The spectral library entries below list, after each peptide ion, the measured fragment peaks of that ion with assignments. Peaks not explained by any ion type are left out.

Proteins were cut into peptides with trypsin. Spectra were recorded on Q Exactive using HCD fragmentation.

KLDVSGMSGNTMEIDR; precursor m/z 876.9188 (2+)
175.119	55	y1
242.186	19	b2
290.145	10	y2
339.203	12	b3-H2O
357.214	32	b3
403.231	15	y3
428.287	26	a4
456.282	32	b4
515.317	7	a5
525.301	7	b5-H2O
532.272	10	y4
543.308	26	b5
600.334	6	b6
663.313	6	y5
731.375	23	b7
764.362	8	y6
818.410	14	b8
867.912	38	precursor-H2O^2+
868.406	58	precursor-NH3^2+
935.425	33	y8
989.478	7	b10
1022.455	59	y9
1153.496	22	y10
1210.516	58	y11
1221.566	8	b12
1279.539	6	y12-H2O
1297.550	100	y12
1396.619	37	y13
1511.645	54	y14
1578.715	15	b15
1624.725	20	y15
P(correct): 99%

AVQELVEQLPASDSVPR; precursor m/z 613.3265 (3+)
141.102	12	internal-PA-CO
143.118	15	a2
169.097	10	internal-PA
171.113	9	b2
175.119	6	y1
200.139	7	internal-VQ-CO
201.123	11	internal-VE-CO
215.139	4	internal-EL-CO
228.135	6	internal-VQ
229.118	4	internal-VE
240.098	7	internal-QE-H2O
242.150	6	internal-QL
243.134	3	internal-EL
255.145	3	y2-NH3
258.108	15	internal-QE
272.172	7	y2
299.172	6	b3
353.182	4	internal-QEL-H2O
357.176	7	internal-VQE
371.193	7	internal-QEL
405.709	5	y8-H2O^2+
414.713	41	y8^2+
428.212	10	b4
458.271	16	y4
470.259	6	internal-VQEL
513.303	4	a5
524.273	4	b5-NH3
541.299	22	b5
573.299	7	y5
640.367	17	b6
660.329	29	y6
731.366	20	y7
769.409	11	b7
810.407	4	y8-H2O
828.420	100	y8
897.463	9	b8
941.506	5	y9
P(correct): 99%

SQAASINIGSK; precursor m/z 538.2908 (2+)
84.045	2	imm(Q-NH3)
84.081	14	imm(K-NH3)
86.097	5	imm(L/I)
101.071	2	imm(Q)
101.108	1	imm(K)
129.102	18	y1-H2O
130.086	2	y1-NH3
147.113	5	y1
188.103	5	a2
198.087	3	b2-H2O
199.071	12	b2-NH3
216.098	100	b2
234.143	2	y2
270.108	7	b3-NH3
287.134	38	b3
291.165	11	y3
315.167	5	internal-SIN
340.160	1	b4-H2O
341.143	2	b4-NH3
358.170	5	b4
404.248	9	y4
485.768	7	y10-H2O^2+
501.261	3	y5-NH3
518.293	11	y5
631.375	7	y6
718.407	27	y7
771.429	2	y8-H2O
789.444	35	y8
842.467	2	y9-H2O
843.456	2	y9-NH3
860.481	72	y9
971.507	6	y10-NH3
P(correct): 99%

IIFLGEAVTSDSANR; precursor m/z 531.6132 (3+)
120.081	73	imm(F)
175.119	36	y1
199.180	68	a2
227.175	35	b2
258.107	16	internal-GEA
318.181	11	internal-FLG
360.197	11	y3
374.244	15	b3
447.229	64	y4
562.257	48	y5
649.288	68	y6
673.391	15	b6
744.425	17	b7
750.336	100	y7
849.404	12	y8
920.440	13	y9
1106.506	11	y11
P(correct): 99%

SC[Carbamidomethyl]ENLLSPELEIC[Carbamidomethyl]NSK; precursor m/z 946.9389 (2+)
201.123	5	internal-LS
228.134	7	internal-NL
244.093	7	internal-EN
248.070	21	b2
341.218	4	internal-NLL
348.188	7	y3
357.176	8	internal-ENL
377.111	11	b3
404.123	6	internal-C[Carbamidomethyl]EN
474.128	5	b4-NH3
491.151	18	b4
508.218	29	y4
517.205	5	internal-C[Carbamidomethyl]ENL
576.243	14	a5
586.226	9	b5-H2O
587.212	14	b5-NH3
604.238	44	b5
621.303	17	y5
689.328	4	a6
699.310	6	b6-H2O
700.295	11	b6-NH3
717.319	13	b6
787.326	10	b7-NH3
804.355	10	b7
863.429	9	y7
1072.499	6	y9-NH3
1089.523	98	y9
1158.539	5	y10-H2O
1159.535	7	y10-NH3
1176.556	100	y10
1271.622	4	y11-H2O
1289.639	50	y11
1402.721	8	y12
1516.767	5	y13
P(correct): 99%